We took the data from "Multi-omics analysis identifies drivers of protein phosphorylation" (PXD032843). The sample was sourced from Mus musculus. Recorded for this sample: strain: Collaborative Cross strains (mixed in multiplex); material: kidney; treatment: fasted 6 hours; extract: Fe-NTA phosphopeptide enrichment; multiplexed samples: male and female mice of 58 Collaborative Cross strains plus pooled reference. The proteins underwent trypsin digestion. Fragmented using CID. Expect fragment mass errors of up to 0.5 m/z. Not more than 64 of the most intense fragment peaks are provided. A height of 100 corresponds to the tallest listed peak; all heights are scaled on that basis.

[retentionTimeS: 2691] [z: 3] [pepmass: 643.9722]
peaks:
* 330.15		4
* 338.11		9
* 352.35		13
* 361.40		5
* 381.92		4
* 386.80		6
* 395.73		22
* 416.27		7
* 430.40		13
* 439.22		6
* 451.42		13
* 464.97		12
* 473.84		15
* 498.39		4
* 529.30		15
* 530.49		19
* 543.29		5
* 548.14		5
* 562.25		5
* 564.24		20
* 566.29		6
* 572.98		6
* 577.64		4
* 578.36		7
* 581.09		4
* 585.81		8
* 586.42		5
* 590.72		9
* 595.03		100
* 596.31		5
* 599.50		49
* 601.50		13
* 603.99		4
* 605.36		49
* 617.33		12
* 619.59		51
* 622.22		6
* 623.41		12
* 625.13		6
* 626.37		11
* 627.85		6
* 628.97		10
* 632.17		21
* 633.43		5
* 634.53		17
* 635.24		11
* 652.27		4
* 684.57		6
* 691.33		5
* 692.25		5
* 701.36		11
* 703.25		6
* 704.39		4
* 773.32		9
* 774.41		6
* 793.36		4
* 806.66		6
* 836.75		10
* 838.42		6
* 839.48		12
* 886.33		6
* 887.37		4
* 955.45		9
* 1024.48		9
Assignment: [+304.2071]-C[+57.0215]THSSS[+79.9663]IEDLALGR (0.65); [+304.2071]-C[+57.0215]THSS[+79.9663]SIEDLALGR (0.35)
Too few site-determining ions to place the modification firmly.
Organism: Mus musculus | Neutral mass: 1928.895 Da
Ion assignments, assuming the first: 352.35 is b3++, 395.73 is b4++, 416.27 is y4, 464.97 is b1, 473.84 is b6-H3PO4++, 529.30 is y5, 530.49 is b7-H3PO4++, 566.29 is b2, 595.03 is b8-H3PO4++, 605.36 is y11-H2O++, 626.37 is y6-H2O, 652.27 is b9-H3PO4++, 701.36 is b9++, 703.25 is b3, 773.32 is y7, 774.41 is y7 13C, 793.36 is b11++, 886.33 is y8, 955.45 is y9-H3PO4